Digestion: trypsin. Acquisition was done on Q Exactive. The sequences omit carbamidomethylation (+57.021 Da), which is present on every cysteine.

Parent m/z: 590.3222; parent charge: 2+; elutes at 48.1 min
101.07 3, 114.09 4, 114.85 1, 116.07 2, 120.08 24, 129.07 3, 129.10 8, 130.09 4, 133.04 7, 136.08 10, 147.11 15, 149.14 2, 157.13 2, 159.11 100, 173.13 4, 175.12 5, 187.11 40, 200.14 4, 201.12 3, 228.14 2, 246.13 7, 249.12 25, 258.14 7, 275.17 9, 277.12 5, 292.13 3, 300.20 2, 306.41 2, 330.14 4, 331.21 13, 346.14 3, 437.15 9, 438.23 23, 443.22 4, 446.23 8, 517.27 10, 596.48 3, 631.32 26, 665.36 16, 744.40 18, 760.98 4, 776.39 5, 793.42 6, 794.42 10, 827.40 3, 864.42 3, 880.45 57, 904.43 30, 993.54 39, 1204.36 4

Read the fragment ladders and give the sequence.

From precursor m/z 590.3222 and charge 2+, the neutral mass comes to 1178.630 Da.

y series, read from the C-terminus, beginning at water plus a proton (19.018):
y1 147.11: +128.09 = K
y2 275.17: +128.06 = Q
y3 438.23: +163.06 = Y
y5 665.36: +227.13 = a gap, perhaps A + R, or L/I + N, or Q + V
y6 793.42: +128.06 = Q
y7 880.45: +87.03 = S
y8 993.54: +113.09 = L/I
How far from the last y ion to MH+? 186.10 = a gap, perhaps W, or S + V

In the b series, reading runs from the N-terminus and begins at a proton (1.007):
b2 187.11: +186.10 = a gap, perhaps S + V
b3 300.20: +113.09 = L/I

These singly charged ions give only part of the sequence: <186.10>LSQ<227.13>YQK. L is written for L/I.

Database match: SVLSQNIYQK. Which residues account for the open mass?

186.10 = SV (calculated 186.100)
227.13 = NI (calculated 227.127)
Whole peptide: calculated 1178.630 Da, measured 1178.630.

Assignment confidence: confident, 99%
What each peak is:
imm(Q)	101.07
y1-18	129.10
y1-17	130.09
imm(Y)	136.08
y1	147.11
a2	159.11
internal LS-28	173.13
b2	187.11
internal NI-28	200.14
internal LS	201.12
internal NI	228.14
y2-17	258.14
y2	275.17
internal YQ	292.13
b3	300.20
internal SQN	330.14
y3	438.23
internal LSQN	443.22
y5	665.36
y6-17	776.39
y6	793.42
y7	880.45
y8	993.54
Likely interfering peptide: FECLNADGVR (2+, m/z 590.78): y1 175.12, b2 277.12, y3 331.21, b3 437.15, y4 446.23, y5 517.27, y6 631.32, y7 744.40, y8 904.43